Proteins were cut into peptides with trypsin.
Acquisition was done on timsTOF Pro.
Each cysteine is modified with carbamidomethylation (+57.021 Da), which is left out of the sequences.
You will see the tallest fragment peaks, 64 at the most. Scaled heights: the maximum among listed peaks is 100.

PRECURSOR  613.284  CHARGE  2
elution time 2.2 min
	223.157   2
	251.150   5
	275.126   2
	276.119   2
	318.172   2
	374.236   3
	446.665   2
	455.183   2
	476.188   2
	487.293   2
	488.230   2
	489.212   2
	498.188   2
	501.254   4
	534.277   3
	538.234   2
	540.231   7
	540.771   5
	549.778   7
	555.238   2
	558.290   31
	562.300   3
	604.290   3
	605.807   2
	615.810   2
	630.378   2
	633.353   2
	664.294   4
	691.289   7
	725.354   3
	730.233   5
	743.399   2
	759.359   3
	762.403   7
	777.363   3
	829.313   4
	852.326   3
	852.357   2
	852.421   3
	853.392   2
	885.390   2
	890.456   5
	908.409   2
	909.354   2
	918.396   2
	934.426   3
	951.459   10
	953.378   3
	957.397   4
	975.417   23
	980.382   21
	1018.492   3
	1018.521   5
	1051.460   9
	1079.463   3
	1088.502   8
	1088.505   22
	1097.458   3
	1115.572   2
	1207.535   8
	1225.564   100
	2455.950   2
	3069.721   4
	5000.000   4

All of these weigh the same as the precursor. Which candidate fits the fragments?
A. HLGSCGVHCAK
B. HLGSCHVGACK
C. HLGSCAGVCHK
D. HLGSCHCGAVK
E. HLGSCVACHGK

D, namely HLGSCHCGAVK. Compare the matched b and y ions: 7 for A, 8 for B, 7 for C, 13 for D and 7 for E.

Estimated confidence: 0.99
Ions assigned: 223.157 is a2 | 251.150 is b2 | 374.236 is y4 | 455.183 is b8 2+ | 534.277 is y5 | 540.231 is b10 2+ | 555.238 is b5 | 852.326 is b7 | 909.354 is b8 | 918.396 is y8 | 957.397 is y9-H2O | 975.417 is y9 | 980.382 is b9 | 1051.460 is a10 | 1079.463 is b10 | 1088.502 is y10 | 1225.564 is precursor